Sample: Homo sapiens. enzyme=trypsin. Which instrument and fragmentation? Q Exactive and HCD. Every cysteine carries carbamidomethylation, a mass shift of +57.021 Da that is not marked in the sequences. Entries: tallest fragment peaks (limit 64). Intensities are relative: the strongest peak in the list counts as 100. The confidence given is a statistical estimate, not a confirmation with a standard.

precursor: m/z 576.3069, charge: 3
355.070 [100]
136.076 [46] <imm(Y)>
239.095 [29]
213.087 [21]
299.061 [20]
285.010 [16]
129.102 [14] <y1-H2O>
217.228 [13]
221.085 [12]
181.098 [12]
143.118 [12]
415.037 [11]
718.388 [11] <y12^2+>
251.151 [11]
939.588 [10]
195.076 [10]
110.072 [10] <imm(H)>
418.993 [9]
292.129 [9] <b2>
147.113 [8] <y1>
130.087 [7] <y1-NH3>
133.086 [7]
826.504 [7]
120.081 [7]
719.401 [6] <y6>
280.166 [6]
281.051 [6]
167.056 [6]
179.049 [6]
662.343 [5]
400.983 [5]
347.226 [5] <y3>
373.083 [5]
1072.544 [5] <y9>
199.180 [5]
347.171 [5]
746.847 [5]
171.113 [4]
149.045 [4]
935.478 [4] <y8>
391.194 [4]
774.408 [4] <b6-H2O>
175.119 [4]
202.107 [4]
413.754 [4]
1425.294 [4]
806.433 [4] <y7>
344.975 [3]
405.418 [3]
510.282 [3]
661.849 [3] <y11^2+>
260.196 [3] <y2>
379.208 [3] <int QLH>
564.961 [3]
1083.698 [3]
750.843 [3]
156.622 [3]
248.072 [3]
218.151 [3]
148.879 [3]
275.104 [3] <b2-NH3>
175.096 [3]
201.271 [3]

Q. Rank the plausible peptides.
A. YQLHLHESCVLSLK
Est. probability: 99%
Alternatives: n/a